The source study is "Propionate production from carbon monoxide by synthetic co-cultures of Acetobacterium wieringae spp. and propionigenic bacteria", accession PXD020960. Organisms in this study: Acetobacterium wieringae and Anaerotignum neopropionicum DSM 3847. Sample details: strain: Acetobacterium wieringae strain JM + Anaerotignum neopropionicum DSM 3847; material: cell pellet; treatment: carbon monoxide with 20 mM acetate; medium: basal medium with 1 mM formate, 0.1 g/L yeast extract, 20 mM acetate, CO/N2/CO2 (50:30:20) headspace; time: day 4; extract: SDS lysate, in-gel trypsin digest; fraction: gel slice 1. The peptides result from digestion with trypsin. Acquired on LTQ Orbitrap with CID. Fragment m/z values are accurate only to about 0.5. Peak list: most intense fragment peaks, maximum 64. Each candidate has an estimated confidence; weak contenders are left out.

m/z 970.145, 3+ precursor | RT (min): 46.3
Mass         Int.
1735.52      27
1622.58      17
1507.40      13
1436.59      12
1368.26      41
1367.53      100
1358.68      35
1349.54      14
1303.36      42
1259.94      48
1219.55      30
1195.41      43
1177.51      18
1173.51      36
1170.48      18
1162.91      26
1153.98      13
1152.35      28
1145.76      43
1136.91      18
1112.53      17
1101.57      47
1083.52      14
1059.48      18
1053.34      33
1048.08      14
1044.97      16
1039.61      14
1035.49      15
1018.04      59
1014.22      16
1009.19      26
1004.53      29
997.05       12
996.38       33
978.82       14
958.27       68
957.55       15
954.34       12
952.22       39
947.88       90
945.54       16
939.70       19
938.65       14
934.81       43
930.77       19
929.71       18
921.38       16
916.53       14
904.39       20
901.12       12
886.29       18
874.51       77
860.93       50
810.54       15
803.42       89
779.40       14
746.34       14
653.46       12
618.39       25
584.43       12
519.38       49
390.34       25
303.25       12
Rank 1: TALNAITESLSSTM[+15.9949]ADINNAAGQVESGAR
Certainty: 90%
Other contenders: nothing close
Molecular formula: C117H198N36O48S | Bond coverage: 22 of 28 | Neutral mass: 2907.413 Da
Peaks accounted for:
- 303.25: y3
- 390.34: y4
- 519.38: y5
- 584.43: b6
- 618.39: y6
- 746.34: y7
- 803.42: y8
- 810.54: y16 2+
- 860.93: y17 2+
- 874.51: y9
- 904.39: y18 2+
- 916.53: b18-H2O 2+
- 945.54: y10
- 947.88: y19 2+
- 1004.53: y20 2+
- 1009.19: b20-H2O 2+
- 1018.04: b20 2+
- 1048.08: y21 2+
- 1053.34: b21 2+
- 1059.48: y11
- 1083.52: b11-H2O
- 1101.57: b11
- 1112.53: y22 2+
- 1145.76: b23 2+
- 1153.98: y23-H2O 2+
- 1162.91: y23 2+
- 1170.48: b12-H2O
- 1173.51: y12
- 1195.41: b24 2+
- 1219.55: y24 2+
- 1259.94: b25 2+
- 1303.36: b26 2+ or y26-H2O 2+
- 1358.68: b28-H2O 2+
- 1367.53: b28 2+
- 1436.59: b14
- 1622.58: b16